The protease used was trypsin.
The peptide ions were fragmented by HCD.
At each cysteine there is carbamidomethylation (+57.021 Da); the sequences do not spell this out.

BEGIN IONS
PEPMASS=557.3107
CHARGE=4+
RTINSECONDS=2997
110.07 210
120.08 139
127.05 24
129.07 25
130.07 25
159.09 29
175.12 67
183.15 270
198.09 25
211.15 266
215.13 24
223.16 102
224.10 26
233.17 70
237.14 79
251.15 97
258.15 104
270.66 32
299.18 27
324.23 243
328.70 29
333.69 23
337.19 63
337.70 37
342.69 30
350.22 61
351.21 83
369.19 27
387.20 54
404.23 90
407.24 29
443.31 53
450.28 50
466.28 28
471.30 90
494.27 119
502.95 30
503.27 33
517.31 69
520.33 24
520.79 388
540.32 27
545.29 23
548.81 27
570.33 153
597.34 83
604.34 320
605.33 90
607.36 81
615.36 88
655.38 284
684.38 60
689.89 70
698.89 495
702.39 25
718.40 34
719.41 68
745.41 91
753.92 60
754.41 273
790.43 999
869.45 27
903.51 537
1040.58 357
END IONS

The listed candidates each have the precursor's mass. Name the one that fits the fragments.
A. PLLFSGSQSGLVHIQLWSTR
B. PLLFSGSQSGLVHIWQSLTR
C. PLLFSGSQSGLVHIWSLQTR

(C)

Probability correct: 99%
Labelled peaks: imm H at 110.07; imm F at 120.08; imm W at 159.09; y1+ at 175.12; a2+ at 183.15; b2+ at 211.15; internal HI-CO at 223.16; internal VH at 237.14; internal HI at 251.15; internal SGL at 258.15; b3+ at 324.23; internal LVH at 350.22; y3-NH3+ at 387.20; y3+ at 404.23; internal GLVH at 407.24; a4+ at 443.31; b4+ at 471.30; y4+ at 517.31; y8++ at 520.79; b5-H2O+ at 540.32; y9++ at 570.33; b6-H2O+ at 597.34; y5+ at 604.34; b6+ at 615.36; y11++ at 655.38; b7-H2O+ at 684.38; y12-H2O++ at 689.89; y12++ at 698.89; b7+ at 702.39; y13-H2O++ at 753.92; y13-NH3++ at 754.41; y6+ at 790.43; y7+ at 903.51; y8+ at 1040.58